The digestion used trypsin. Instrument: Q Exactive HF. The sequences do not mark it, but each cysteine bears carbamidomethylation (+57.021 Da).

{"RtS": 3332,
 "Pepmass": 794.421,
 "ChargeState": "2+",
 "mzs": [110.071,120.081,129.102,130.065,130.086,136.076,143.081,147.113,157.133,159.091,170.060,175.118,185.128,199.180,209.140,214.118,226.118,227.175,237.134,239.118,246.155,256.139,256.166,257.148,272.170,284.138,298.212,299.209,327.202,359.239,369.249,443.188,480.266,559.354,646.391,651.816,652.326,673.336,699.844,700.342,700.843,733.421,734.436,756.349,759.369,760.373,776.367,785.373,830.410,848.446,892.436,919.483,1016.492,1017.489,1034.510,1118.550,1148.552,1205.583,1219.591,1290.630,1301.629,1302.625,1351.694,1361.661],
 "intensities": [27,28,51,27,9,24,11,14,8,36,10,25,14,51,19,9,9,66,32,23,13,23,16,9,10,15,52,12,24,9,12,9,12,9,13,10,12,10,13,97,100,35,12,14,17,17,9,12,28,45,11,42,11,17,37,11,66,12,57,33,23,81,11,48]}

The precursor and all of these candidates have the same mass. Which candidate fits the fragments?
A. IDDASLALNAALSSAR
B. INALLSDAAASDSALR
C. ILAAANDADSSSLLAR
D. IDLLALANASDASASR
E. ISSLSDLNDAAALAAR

Best fit: C

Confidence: 99%
Peaks accounted for: {"175.118": "y1", "246.155": "y2", "359.239": "y3", "559.354": "y5", "646.391": "y6", "733.421": "y7", "848.446": "y8", "919.483": "y9", "1034.510": "y10", "1148.552": "y11", "1219.591": "y12", "1290.630": "y13", "1361.661": "y14", "227.175": "b2", "298.212": "b3", "369.249": "b4", "1016.492": "y10-H2O", "1017.489": "y10-NH3", "652.326": "b7-NH3", "199.180": "a2", "143.081": "int(AA)", "157.133": "int(LA-CO)", "185.128": "int(LA)", "214.118": "int(AAA)", "256.166": "int(LAA)", "327.202": "int(LAAA)"}